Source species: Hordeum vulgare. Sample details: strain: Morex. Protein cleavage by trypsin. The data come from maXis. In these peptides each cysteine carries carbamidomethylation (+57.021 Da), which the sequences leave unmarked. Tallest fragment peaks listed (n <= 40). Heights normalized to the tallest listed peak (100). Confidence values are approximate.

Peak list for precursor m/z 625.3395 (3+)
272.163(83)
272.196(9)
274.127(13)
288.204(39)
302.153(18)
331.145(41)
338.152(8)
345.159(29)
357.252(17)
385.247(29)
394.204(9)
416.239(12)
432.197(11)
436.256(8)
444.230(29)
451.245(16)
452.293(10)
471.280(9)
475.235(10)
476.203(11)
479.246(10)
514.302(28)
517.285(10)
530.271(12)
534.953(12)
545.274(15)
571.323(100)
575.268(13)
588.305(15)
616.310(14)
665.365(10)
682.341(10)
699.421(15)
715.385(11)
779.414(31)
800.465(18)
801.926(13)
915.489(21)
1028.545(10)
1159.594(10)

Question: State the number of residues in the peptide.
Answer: A total of 17 residues.

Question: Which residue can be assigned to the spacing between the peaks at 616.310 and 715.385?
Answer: The distance between the peaks is 99.075, which fits the residue mass of valine (V), 99.068.

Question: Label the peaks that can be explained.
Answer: 288.204 = y2 | 514.302 = y4 | 571.323 = y5 | 699.421 = y6 | 800.465 = y7 | 915.489 = y8 | 665.365 = y12^2+ | 801.926 = y14^2+ | 534.953 = y14^3+ | 272.163 = b3 | 385.247 = b4 | 545.274 = b5 | 616.310 = b6 | 715.385 = b7 | 357.252 = a4 | 517.285 = a5 | 302.153 = int AVM | 331.145 = int CAV | 345.159 = int LCA | 444.230 = int GILC

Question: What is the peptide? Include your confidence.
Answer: TGILCAVMLDTKGPEIR (near certain)